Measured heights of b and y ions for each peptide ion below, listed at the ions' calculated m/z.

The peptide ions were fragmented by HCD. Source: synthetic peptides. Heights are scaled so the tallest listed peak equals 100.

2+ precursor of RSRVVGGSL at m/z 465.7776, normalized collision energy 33
* 132.10 -> 100 y1;
* 219.13 -> 89 y2;
* 244.14 -> 7 b2;
* 250.16 -> 11 b4^2;
* 276.16 -> 9 y3;
* 299.69 -> 16 b5^2;
* 328.20 -> 20 b6^2;
* 333.18 -> 11 y4;
* 356.71 -> 26 b7^2;
* 400.23 -> 80 b8^2;
* 432.25 -> 12 y5;
* 687.41 -> 10 y7;
* 712.42 -> 16 b7;
* 774.45 -> 54 y8

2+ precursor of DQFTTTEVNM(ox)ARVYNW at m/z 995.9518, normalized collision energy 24
* 205.10 -> 19 y1;
* 244.09 -> 100 b2;
* 319.14 -> 40 y2;
* 391.16 -> 45 b3;
* 482.20 -> 17 y3;
* 492.21 -> 28 b4;
* 593.26 -> 12 b5;
* 737.37 -> 19 y5;
* 808.41 -> 16 y6;
* 823.35 -> 16 b7;
* 1069.49 -> 53 y8;
* 1168.56 -> 19 y9;
* 1297.60 -> 19 y10;
* 1398.65 -> 17 y11

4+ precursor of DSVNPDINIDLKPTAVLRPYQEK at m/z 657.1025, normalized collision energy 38
* 147.11 -> 33 y1;
* 203.07 -> 34 b2;
* 276.16 -> 7 y2;
* 302.13 -> 13 b3;
* 416.18 -> 5 b4;
* 602.84 -> 5 y10^2;
* 629.02 -> 5 y16^3;
* 651.36 -> 95 y11^2;
* 664.33 -> 17 y5;
* 666.72 -> 6 y17^3;
* 705.06 -> 5 y18^3;
* 715.41 -> 23 y12^2;
* 737.41 -> 16 y19^3;
* 741.40 -> 6 b20^3;
* 771.95 -> 8 y13^2;
* 820.43 -> 14 y6;
* 829.47 -> 23 y14^2;
* 886.01 -> 8 y15^2;
* 933.52 -> 16 y7;
* 943.03 -> 18 y16^2;
* 999.57 -> 13 y17^2;
* 1032.58 -> 9 y8;
* 1057.09 -> 6 y18^2;
* 1103.62 -> 14 y9;
* 1204.67 -> 11 y10;
* 1301.72 -> 100 y11;
* 1429.82 -> 5 y12

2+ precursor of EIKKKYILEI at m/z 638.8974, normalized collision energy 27
* 132.10 -> 9 y1;
* 243.13 -> 100 b2;
* 261.14 -> 16 y2;
* 371.23 -> 3 b3;
* 374.23 -> 15 y3;
* 452.29 -> 14 b7^2;
* 499.32 -> 6 b4;
* 508.83 -> 39 b8^2;
* 517.83 -> 37 y8^2;
* 573.35 -> 91 b9^2;
* 574.38 -> 26 y9^2;
* 627.42 -> 5 b5;
* 650.38 -> 5 y5;
* 778.47 -> 14 y6;
* 790.48 -> 6 b6;
* 903.57 -> 38 b7;
* 906.57 -> 29 y7;
* 1016.65 -> 37 b8;
* 1034.66 -> 23 y8;
* 1145.69 -> 8 b9

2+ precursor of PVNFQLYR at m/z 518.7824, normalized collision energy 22
* 175.12 -> 4 y1;
* 197.13 -> 37 b2;
* 311.17 -> 13 b3;
* 338.18 -> 6 y2;
* 420.72 -> 1 y6^2;
* 451.27 -> 6 y3;
* 458.24 -> 4 b4;
* 470.26 -> 2 y7^2;
* 579.32 -> 11 y4;
* 586.30 -> 3 b5;
* 699.38 -> 3 b6;
* 726.39 -> 16 y5;
* 840.44 -> 100 y6;
* 862.45 -> 2 b7;
* 939.50 -> 18 y7

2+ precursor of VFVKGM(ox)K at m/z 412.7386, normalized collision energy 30
* 147.11 -> 100 y1;
* 240.14 -> 12 y4^2;
* 247.14 -> 23 b2;
* 351.17 -> 22 y3;
* 363.20 -> 25 y6^2;
* 479.26 -> 20 y4;
* 578.33 -> 40 y5;
* 725.40 -> 22 y6